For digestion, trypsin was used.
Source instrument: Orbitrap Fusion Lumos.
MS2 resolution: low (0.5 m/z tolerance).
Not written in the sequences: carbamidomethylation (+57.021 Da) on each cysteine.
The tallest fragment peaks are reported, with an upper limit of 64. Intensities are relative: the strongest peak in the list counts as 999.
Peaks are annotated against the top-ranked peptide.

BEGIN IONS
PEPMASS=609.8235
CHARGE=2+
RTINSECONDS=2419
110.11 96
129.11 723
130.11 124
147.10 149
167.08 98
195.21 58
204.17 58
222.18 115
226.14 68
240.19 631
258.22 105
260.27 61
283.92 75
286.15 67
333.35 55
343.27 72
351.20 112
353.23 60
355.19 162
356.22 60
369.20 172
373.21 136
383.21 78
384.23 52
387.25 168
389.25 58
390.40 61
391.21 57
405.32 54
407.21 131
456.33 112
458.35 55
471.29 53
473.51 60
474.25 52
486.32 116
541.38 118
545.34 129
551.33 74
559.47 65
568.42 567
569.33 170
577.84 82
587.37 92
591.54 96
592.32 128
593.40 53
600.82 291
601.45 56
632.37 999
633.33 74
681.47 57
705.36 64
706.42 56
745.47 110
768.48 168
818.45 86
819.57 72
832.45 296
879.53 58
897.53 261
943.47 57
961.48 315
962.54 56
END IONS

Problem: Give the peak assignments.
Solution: y1 +K 147.10; y2 +L 260.27; y3 +M[+15.9949] 407.21; y5 +PQ 632.37; y6 +L 745.47; y6++ 373.21; y7 +S 832.45; y8 +E 961.48; y9++ +K 545.34; b2 +EK 258.22; b3 +E 387.25; b4 +S 474.25; b5 +L 587.37; y1-H2O 129.11; y3-H2O 389.25; y8-H2O 943.47; b2-H2O 240.19; b3-H2O 369.20; b4-H2O 456.33; precursor-H2O++ 600.82; y5 isotope 633.33; y8 isotope 962.54

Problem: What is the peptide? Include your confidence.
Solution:
1. EKESLPQM[+15.9949]LK | 99%

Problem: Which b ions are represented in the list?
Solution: b2, b3, b4 and b5.